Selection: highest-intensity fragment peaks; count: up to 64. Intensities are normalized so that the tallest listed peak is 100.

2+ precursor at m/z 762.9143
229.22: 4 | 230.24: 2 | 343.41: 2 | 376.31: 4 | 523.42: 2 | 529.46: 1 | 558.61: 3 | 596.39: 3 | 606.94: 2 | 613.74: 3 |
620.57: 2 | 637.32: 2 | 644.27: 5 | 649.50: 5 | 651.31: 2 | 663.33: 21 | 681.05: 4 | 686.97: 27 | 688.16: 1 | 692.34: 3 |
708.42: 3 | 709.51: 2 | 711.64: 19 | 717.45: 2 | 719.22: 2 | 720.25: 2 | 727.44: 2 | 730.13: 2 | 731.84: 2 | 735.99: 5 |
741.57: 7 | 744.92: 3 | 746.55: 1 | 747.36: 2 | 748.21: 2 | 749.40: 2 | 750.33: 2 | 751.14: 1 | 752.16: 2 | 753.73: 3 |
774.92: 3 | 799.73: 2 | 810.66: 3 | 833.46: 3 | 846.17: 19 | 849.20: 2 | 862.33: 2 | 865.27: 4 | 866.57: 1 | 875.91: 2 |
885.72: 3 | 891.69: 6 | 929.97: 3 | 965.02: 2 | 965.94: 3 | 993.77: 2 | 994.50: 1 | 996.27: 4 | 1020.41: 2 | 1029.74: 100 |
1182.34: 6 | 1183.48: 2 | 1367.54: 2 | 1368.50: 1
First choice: (tmt)-IWYAVC(cam)TIGGR (strong)
Elemental formula: C67[13C]4H110N17[15N]O17S
Calculated monoisotopic mass: 1523.8122 Da
Precursor error: +1.2 ppm
Matched intensity: 9%
Backbone bonds with an ion: 3 of 10
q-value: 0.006
Source protein: Peroxisome biogenesis factor 2 (PEX2, P28328)
Protein positions: 104-114
Observed mass: 1523.814 Da
Order not shown by the fragments: W2-Y3, A4-V5, C6-R11
Marked peaks:
ion	m/z
y6	663.33
y8	833.46
b1	343.41
b3	692.34
b5	862.33

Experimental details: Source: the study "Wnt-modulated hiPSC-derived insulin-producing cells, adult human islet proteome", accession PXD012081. The sample material stems from Homo sapiens. Conditions of this sample: run type: fraction series; material: hiPSC-derived pancreatic endocrine cells and adult pancreatic islets (mixed in TMT pool); extract: basic pH reversed-phase peptide fraction. Digestion of the proteins employed trypsin. How were the spectra acquired? On Orbitrap Fusion, using CID. Fragments were measured at unit resolution, so match them within 0.5 m/z.